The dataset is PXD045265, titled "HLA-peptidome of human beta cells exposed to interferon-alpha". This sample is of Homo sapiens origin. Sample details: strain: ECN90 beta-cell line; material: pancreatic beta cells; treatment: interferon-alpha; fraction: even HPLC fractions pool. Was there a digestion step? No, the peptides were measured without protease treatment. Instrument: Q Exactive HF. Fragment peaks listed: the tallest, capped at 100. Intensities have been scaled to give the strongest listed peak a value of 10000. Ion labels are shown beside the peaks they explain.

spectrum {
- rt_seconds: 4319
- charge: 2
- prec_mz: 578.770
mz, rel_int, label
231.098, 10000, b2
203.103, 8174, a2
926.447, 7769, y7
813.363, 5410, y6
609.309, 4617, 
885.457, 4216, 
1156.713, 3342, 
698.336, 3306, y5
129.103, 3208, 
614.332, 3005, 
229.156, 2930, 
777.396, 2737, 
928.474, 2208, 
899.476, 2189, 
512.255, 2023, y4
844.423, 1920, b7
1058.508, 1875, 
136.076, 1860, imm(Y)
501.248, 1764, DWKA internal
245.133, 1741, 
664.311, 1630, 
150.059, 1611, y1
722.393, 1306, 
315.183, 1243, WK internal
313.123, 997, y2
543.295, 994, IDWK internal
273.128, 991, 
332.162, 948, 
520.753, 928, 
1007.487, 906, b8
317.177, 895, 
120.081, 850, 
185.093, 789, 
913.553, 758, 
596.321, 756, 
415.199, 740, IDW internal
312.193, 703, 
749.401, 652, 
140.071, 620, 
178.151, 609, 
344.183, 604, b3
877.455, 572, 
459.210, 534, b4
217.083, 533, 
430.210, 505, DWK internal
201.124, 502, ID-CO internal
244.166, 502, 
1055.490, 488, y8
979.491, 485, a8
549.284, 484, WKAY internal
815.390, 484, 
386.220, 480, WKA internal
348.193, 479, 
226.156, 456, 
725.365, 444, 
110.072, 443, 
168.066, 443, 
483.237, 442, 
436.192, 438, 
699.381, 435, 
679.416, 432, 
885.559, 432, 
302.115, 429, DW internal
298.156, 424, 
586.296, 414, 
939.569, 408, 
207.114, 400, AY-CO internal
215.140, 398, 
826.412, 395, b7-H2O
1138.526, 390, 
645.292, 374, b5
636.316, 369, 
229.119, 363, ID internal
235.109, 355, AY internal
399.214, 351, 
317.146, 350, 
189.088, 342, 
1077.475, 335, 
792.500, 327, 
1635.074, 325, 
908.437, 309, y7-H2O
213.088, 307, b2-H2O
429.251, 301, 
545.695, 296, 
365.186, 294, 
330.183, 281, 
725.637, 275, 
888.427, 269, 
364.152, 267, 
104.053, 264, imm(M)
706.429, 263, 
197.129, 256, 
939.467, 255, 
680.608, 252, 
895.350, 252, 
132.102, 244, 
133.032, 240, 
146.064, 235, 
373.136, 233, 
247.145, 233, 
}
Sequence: TEIDWKAYM
Posterior probability: 99%
Elemental formula: C53H77N11O16S
Matched intensity: 48%
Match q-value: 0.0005
Organism: Homo sapiens
Order not shown by the fragments: K6-A7